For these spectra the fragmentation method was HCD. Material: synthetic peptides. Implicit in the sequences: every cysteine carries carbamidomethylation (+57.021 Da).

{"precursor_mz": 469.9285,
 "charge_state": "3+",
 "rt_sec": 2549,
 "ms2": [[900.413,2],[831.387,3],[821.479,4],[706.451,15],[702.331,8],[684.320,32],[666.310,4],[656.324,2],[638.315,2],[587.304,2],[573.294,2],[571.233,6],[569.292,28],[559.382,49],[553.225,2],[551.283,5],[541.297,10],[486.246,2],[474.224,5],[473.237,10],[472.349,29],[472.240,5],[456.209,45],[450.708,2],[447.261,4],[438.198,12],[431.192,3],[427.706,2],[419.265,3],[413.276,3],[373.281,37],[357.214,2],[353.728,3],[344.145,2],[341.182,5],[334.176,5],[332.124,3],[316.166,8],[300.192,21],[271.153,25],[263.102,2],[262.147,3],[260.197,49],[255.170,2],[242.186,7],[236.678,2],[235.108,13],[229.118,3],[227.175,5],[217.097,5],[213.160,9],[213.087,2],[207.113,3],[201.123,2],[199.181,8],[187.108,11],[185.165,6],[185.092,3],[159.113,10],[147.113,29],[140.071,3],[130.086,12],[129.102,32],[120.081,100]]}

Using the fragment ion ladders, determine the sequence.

The precursor at m/z 469.9285 with charge 3+ has a neutral mass of 1406.764 Da.

Series: y; read from: C-terminus; start: water plus a proton (19.018):
y1 147.113: +128.095 = K
y2 260.197: +113.084 = L/I
y3 373.281: +113.084 = L/I
y4 472.349: +99.068 = V
y5 559.382: +87.033 = S
y6 706.451: +147.069 = F
y7 821.479: +115.028 = D
Mass difference, last y ion to MH+: 586.29 = a gap (residues unknown)

b-ion ladder, read starting at the N-terminus, from a single proton (1.007):
b(n) 474.224: +473.217 = a gap (residues unknown)
b(n) 587.304: +113.080 = L/I
b(n) 702.331: +115.027 = D

Result: [473.217 Da]LDFSVLLK, incomplete where a mass is shown. Mass does not tell L from I, so L stands for either.

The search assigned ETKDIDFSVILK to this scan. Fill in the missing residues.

Gap 473.217 -> ETKD (473.212)
The whole peptide comes to 1406.766 Da, against 1406.764 measured.

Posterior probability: 99%
Marked peaks:
imm F	120.081
y2	260.197
y5	559.382
b4-H2O	456.209
y3	373.281
b6-H2O	684.320
y1-H2O	129.102
y1	147.113
y4	472.349
b5-H2O	569.292
int(SVI)	300.192
y6	706.451
int(FS)	235.108
y1-NH3	130.086
int(SV)	187.108
int(SV-CO)	159.113
int(VI)	213.160
int(FSV-H2O)	316.166
b6	702.331
int(IL-CO)	199.181
y2-H2O	242.186
int(VI-CO)	185.165
int(KDID)	472.240
b3-H2O	341.182
b4	474.224
int(FS-H2O)	217.097
int(IL)	227.175
int(FSV)	334.176
int(FSVI)	447.261
y7	821.479
int(FS-CO)	207.113
int(SVIL)	413.276
y6 2+	353.728
b7-H2O	831.387
int(DI)	229.118
int(DI-CO)	201.123
y4 2+	236.678
b5	587.304
int(KDI)	357.214
b2-H2O	213.087
int(DF)	263.102
int(DID)	344.145